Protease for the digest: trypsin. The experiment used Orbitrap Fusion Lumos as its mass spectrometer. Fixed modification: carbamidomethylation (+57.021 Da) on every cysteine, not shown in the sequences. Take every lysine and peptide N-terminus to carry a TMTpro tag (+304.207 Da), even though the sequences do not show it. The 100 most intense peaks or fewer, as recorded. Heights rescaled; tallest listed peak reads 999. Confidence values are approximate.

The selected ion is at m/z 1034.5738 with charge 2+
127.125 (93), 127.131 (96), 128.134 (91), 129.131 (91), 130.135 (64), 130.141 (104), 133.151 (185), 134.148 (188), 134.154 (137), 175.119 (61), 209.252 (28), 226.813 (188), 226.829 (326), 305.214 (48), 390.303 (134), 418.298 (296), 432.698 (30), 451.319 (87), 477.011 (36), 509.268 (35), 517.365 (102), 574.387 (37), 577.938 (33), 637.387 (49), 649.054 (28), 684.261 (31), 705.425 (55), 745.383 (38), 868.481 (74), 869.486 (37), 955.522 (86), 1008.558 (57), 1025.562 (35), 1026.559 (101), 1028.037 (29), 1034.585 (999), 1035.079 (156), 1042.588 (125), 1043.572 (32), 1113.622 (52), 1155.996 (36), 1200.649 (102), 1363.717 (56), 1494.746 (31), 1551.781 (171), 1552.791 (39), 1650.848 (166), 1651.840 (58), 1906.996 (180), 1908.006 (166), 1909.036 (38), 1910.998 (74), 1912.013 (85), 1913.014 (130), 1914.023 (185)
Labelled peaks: y1 +R = 175.119, y10 = 1042.588, y11 +A = 1113.622, y12 +S = 1200.649, y13 +Y = 1363.717, y14 +M = 1494.746, y15 +G = 1551.781, y16 +V = 1650.848, b1 +I = 418.298, b2 +V = 517.365, b3 +G = 574.387, b4 +M = 705.425, b6 +YS = 955.522, b7 +A = 1026.559, a1 = 390.303, p-H2O++ = 1025.562, whole tag = 305.214, tag reporter = 127.125, tag reporter = 127.131, tag reporter = 128.134, tag reporter = 129.131, tag reporter = 130.135, tag reporter = 130.141, tag reporter = 133.151, tag reporter = 134.148, tag reporter = 134.154, y15 13C = 1552.791, y16 13C = 1651.840
Possible sequences:
1. IVGMYSAPAGSTILIDR [99%]
PTMs: only the fixed ones
Formula: C86[13C]7H155N21[15N]2O27S
Explained intensity: 47%
Backbone bonds with an ion: 8 of 16
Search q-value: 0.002
Neutral mass: 2067.133 Da